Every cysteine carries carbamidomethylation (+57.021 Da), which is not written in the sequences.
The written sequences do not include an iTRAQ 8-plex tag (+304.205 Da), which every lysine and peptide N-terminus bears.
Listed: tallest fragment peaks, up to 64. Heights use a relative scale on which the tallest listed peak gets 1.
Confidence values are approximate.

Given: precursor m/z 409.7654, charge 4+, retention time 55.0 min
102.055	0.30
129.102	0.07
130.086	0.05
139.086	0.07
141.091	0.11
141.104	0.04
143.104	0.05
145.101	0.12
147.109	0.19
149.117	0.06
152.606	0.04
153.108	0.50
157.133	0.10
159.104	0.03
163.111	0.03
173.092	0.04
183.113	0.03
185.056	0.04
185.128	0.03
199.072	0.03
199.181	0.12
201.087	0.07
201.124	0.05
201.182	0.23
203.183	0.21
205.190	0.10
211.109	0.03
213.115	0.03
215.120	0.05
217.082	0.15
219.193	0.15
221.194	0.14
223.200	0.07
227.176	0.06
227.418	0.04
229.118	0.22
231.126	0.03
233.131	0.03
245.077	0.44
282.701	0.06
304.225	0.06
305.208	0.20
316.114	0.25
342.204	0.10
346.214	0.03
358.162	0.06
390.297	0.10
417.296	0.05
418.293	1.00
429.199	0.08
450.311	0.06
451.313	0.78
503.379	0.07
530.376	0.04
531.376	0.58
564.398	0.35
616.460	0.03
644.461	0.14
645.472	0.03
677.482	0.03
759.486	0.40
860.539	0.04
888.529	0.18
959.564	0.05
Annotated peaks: 418.293 (b1), 451.313 (y1), 531.376 (b2), 245.077 (internal DE), 759.486 (b4), 564.398 (y2), 102.055 (imm(E)), 316.114 (internal DEA), 229.118 (internal LD), 305.208 (intact tag), 888.529 (b5), 217.082 (internal DE-CO), 644.461 (b3), 390.297 (a1), 157.133 (internal AI-CO), 503.379 (a2), 201.087 (internal EA), 282.701 (y2++), 959.564 (b6), 173.092 (internal EA-CO), 860.539 (y5-NH3), 185.128 (internal AI), 616.460 (a3), 677.482 (y3)
Proposed peptide: LLLDEAILK
ID confidence: 0.99
Modifications: only the fixed ones
Elemental formula: C62[13C]14H134N16[15N]2O20
Monoisotopic mass: 1635.0432 Da
Backbone bonds with an ion: 8 of 8
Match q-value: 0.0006
Order not shown by the fragments: none

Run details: Organism of origin: Capra hircus. Sample conditions: strain: Anhui white goat; material: ovary; itraq mix: prepubertal and pubertal ovaries. Peptides were generated by digestion with trypsin. MS instrument: Q Exactive HF.